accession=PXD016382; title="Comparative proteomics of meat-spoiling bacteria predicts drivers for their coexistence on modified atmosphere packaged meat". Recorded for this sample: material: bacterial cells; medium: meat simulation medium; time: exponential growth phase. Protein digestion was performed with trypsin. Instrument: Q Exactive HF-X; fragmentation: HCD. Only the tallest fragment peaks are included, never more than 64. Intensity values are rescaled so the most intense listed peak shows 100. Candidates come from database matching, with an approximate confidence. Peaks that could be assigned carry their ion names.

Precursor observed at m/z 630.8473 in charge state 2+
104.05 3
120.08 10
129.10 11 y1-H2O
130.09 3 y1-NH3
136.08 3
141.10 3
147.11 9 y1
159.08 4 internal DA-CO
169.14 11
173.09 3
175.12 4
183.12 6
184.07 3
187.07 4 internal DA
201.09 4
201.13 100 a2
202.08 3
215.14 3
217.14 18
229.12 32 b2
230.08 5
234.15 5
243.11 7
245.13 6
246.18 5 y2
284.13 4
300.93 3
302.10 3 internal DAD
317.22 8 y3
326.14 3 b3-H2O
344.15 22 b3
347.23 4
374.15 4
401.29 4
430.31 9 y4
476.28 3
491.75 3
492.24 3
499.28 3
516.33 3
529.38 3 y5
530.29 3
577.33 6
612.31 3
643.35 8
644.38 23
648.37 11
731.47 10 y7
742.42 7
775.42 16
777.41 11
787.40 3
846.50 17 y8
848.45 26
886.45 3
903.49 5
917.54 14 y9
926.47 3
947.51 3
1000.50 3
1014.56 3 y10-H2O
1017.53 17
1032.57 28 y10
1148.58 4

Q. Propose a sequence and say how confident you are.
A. DLDADTTVLAVK
Probability: 99%
Not ruled out: none in contention
Looks chimeric with: ANKTDLVNSVAEATELSK, 3+, precursor 630.67. Ions: 234.15 (y2); 347.23 (y3); 476.28 (y4); 577.33 (y5); 643.35 (b6); 648.37 (y6); 742.42 (b7); 777.41 (y7); 848.45 (y8); 947.51 (y9)